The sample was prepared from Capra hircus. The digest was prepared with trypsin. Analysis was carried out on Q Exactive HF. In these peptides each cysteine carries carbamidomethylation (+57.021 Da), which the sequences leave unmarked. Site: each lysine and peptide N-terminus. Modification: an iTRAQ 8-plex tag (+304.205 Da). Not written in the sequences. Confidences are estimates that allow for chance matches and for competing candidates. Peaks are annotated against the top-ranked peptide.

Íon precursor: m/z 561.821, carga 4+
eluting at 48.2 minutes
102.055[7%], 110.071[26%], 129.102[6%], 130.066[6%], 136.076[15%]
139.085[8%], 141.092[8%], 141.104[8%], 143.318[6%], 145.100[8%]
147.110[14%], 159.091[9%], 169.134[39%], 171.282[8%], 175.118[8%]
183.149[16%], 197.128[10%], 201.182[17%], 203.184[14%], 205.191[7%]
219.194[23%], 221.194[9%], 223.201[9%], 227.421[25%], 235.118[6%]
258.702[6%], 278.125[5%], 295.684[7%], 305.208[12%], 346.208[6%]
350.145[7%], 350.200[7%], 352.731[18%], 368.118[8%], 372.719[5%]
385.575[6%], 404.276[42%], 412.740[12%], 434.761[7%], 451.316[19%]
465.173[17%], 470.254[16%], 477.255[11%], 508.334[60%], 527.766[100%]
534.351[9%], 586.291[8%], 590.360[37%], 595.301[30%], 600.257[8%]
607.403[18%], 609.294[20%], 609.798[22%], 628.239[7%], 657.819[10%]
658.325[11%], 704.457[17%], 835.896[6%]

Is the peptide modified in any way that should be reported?
Yes, namely deamidation on N5.

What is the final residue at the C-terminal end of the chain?
K = lysine.

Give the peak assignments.
451.32 y(1) +K, 508.33 y(2) +G, 607.40 y(3) +V, 704.46 y(4) +P, 352.73 y(4)^2, 404.28 b(1) +V, 590.36 b(2) +W, 412.74 b(4)^2 +PH, 470.25 b(5)^2 +N[Deamidated], 527.77 b(6)^2 +D, 609.29 b(7)^2 +Y, 657.82 b(8)^2 +P, 169.13 PV-CO internal, 197.13 PV internal, 235.12 PH internal, 350.15 PHN[Deamidated] internal, 368.12 HN[Deamidated]D internal, 465.17 PHN[Deamidated]D internal, 110.07 H immonium, 136.08 Y immonium, 159.09 W immonium, 305.21 cleaved tag, 609.80 b(7)^2 isotope, 658.33 b(8)^2 isotope

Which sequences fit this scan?
VWPHN[Deamidated]DYPLIPVGK [secure]

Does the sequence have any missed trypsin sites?
No, none.

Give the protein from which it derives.
Catalase (CAT, A0A452FHG1), residues 324 to 337.

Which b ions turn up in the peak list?
b1, b2, b4, b5, b6, b7 and b8.